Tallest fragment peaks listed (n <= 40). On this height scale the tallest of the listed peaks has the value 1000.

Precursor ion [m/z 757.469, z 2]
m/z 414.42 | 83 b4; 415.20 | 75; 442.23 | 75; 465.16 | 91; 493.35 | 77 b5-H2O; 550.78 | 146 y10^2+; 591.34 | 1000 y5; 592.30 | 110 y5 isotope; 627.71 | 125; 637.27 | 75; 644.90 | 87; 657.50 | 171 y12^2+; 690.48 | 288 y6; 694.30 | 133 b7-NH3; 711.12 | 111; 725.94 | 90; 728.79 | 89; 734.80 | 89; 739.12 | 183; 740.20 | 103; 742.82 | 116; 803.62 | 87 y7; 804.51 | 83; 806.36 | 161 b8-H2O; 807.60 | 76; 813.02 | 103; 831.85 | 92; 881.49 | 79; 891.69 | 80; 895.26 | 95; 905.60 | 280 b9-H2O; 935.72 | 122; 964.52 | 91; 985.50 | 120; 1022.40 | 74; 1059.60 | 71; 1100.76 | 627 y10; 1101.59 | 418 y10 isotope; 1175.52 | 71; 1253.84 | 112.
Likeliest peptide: VTVNPSLLVPLDLK[Label:13C(6)] (0.90)
Modifications: a heavy SILAC label on K14; Bonds covered: 5 of 13; Order not fixed by the main ion series: V1-T2, V3-N4, P5-L7, P10-K14

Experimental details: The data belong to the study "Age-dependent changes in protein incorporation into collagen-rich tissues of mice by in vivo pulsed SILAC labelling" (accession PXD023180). The sample originates from Mus musculus. Experimental condition: treatment: pulsed SILAC heavy lysine diet. The enzyme used for digestion was trypsin. The data were collected using CID fragmentation. Low-resolution MS/MS; allow 0.5 m/z on fragment masses.